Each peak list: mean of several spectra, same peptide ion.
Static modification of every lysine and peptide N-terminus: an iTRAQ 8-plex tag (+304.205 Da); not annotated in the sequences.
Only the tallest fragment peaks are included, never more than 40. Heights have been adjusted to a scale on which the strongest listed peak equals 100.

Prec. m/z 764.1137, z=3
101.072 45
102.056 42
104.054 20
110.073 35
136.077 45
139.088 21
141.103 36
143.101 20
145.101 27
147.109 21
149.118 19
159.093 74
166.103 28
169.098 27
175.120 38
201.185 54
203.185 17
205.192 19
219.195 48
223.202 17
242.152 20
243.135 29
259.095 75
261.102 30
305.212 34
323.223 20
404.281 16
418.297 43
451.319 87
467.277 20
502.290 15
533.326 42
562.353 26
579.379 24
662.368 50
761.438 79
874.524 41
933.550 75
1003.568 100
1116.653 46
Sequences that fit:
1) LN[Deamidated]EVIELLQPAWQK [confident]
Chemical formula: C92[13C]14H172N24[15N]2O29
Bond coverage: 10 of 13
Source protein: Protein YihD (yihD, P0ADP9)
Position in protein: 6-19
Taxon: Escherichia coli
Residues whose order the peaks leave open: L8-Q9, P10-W12
Fragment ions:
y1: 451.319
y2: 579.379
y5: 933.550
y5++: 467.277
b1: 418.297
b2: 533.326
b3: 662.368
b4: 761.438
b5: 874.524
b6: 1003.568
b7: 1116.653
y2-NH3: 562.353
PA-CO internal: 141.103
PA internal: 169.098
LQ internal: 242.152
IE internal: 243.135
Imm-Q: 101.072
Imm-E: 102.056
Imm-W: 159.093
tag ion: 305.212

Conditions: The sample is from Escherichia coli. The spectra were recorded with HCD fragmentation.